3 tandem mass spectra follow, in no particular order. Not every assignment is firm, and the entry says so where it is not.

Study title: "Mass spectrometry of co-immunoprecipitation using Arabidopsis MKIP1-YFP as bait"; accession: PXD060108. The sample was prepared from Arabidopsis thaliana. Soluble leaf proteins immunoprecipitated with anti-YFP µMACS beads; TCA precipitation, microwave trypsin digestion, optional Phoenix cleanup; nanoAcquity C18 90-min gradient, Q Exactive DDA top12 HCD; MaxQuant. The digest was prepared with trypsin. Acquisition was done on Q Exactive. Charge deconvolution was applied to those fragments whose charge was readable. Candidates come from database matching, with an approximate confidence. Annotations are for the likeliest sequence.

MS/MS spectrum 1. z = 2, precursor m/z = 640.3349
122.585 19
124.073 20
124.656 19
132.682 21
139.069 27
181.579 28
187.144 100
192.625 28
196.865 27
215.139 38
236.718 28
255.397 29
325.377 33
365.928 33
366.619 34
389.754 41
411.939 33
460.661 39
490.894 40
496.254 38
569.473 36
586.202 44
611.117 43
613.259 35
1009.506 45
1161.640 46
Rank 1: no peptide assigned

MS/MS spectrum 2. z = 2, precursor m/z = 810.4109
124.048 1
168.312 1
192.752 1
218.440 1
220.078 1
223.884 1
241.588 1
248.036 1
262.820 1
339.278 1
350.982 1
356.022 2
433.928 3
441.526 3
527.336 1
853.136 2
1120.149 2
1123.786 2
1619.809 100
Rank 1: no peptide assigned

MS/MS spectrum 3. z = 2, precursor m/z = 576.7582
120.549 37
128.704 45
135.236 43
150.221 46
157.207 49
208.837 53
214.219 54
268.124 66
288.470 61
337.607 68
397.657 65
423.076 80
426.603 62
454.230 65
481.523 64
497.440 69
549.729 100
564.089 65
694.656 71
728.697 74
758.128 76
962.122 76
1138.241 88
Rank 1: unassigned